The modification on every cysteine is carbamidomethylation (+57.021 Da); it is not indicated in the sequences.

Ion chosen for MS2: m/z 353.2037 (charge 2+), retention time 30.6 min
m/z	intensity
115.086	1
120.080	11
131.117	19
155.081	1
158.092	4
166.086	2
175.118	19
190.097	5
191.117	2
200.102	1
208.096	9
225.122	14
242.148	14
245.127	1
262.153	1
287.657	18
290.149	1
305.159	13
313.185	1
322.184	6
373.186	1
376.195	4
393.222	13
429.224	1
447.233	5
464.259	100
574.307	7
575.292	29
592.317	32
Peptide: IQAAFR (uncertain, 50%); else LQAAFR (uncertain, 50%)
Fragment annotation (first sequence):
120.080: imm. F
158.092: y1-NH3
175.118: y1
200.102: internal-QA
225.122: b2-NH3
242.148: b2
290.149: internal-AAF
305.159: y2-NH3
313.185: b3
322.184: y2
376.195: y3-NH3
393.222: y3
447.233: y4-NH3
464.259: y4
575.292: y5-NH3
592.317: y5

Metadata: Taxon: Homo sapiens. Frag. method: HCD.